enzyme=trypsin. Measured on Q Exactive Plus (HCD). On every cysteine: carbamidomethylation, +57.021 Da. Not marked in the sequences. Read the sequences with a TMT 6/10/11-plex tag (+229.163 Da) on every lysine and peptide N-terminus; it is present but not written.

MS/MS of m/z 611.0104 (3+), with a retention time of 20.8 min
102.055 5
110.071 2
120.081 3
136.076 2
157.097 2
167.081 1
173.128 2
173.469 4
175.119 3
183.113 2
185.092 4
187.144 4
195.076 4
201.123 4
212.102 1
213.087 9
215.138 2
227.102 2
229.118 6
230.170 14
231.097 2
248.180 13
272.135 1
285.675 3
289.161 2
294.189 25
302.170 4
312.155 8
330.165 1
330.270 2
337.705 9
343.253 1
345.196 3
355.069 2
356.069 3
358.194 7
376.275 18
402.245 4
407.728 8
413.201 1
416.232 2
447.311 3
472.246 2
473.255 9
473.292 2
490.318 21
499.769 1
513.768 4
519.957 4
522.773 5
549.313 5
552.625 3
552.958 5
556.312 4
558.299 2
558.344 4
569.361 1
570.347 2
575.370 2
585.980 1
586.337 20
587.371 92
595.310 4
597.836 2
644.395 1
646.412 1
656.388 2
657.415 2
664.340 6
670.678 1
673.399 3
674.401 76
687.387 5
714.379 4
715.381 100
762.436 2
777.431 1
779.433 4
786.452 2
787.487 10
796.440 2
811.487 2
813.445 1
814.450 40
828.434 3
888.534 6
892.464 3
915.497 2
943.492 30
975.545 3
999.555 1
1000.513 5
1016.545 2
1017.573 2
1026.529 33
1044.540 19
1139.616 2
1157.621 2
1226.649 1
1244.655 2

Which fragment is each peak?
376.275 [y1]; 490.318 [y2]; 587.371 [y3]; 294.189 [y3^2]; 674.401 [y4]; 337.705 [y4^2]; 787.487 [y5]; 888.534 [y6]; 1017.573 [y7]; 345.196 [b1]; 416.232 [b2]; 473.255 [b3]; 586.337 [b4]; 715.381 [b5]; 814.450 [b6]; 943.492 [b7]; 1044.540 [b8]; 1157.621 [b9]; 1244.655 [b10]; 473.292 [y2-NH3]; 569.361 [y3-H2O]; 570.347 [y3-NH3]; 285.675 [y3-NH3^2]; 656.388 [y4-H2O]; 796.440 [b6-H2O]; 1026.529 [b8-H2O]; 1139.616 [b9-H2O]; 1226.649 [b10-H2O]; 558.344 [a4]; 687.387 [a5]; 786.452 [a6]; 915.497 [a7]; 1016.545 [a8]; 157.097 [internal SP-CO]; 167.081 [internal SP-H2O]; 173.128 [internal IS-CO]; 183.113 [internal IS-H2O]; 185.092 [internal SP]; 187.144 [internal TI-CO]; 201.123 [internal IS]; 212.102 [internal PN]; 213.087 [internal ET-H2O]; 215.138 [internal TI]; 229.118 [internal EV]; 231.097 [internal ET]; 302.170 [internal TIS]; 312.155 [internal VET-H2O]; 330.165 [internal VET]; 102.055 [imm. E]; 230.170 [intact tag]

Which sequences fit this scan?
DAGLEVETISPNK
Match probability: 99%

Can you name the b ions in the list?
b1, b2, b3, b4, b5, b6, b7, b8, b9 and b10.

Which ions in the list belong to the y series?
y1, y2, y3, y4, y5, y6 and y7.

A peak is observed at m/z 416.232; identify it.
Peak at m/z 416.232, assigned b2: the first 2 residues (DA), charge 1+.

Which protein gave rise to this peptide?
Translation initiation factor eIF-2B alpha subunit-like protein (CTHT_0030610, G0S441, Chaetomium thermophilum), residues 44 to 56.